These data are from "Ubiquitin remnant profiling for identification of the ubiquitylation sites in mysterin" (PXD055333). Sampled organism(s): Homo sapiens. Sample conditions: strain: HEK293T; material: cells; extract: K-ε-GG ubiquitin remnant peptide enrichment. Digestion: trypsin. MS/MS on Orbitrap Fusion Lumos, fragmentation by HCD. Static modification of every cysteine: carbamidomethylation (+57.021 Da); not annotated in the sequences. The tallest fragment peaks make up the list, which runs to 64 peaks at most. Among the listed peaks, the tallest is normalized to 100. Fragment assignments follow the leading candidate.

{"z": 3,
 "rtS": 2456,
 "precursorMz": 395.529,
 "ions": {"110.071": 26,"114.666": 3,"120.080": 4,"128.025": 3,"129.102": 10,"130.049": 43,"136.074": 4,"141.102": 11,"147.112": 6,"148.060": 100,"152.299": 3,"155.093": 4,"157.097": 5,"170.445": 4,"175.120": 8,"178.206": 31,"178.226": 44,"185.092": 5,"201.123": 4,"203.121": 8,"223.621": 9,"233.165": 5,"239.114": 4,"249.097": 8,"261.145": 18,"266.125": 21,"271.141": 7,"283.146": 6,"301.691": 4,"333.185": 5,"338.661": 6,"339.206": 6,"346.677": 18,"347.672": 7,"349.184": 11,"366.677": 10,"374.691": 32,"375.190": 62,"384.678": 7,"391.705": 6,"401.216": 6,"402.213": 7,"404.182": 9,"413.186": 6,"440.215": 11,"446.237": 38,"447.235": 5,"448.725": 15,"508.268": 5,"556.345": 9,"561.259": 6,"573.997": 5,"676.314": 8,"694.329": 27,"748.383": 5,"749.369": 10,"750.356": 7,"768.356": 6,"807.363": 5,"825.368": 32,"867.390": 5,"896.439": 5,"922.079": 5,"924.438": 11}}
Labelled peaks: 148.060 -> y1 +E; 261.145 -> y2 +L; 266.125 -> b2 +HQ; 508.268 -> b3 +K[+114.0429]; 283.146 -> b4 2+ +G; 694.329 -> b5 +E; 347.672 -> b5 2+; 825.368 -> b6 +M; 413.186 -> b6 2+; 924.438 -> b7 +V; 130.049 -> y1-H2O; 249.097 -> b2-NH3; 676.314 -> b5-H2O; 338.661 -> b5-H2O 2+; 807.363 -> b6-H2O; 404.182 -> b6-H2O 2+; 896.439 -> a7; 110.071 -> Imm-H
Interpretation: HQK[+114.0429]GEMVLE 0.99
Calculated mass: 1183.5656 Da
Intensity explained: 41%
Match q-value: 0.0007
Protein's organism: Homo sapiens
Observed mass: 1183.565 Da
Order not shown by the fragments: H1-Q2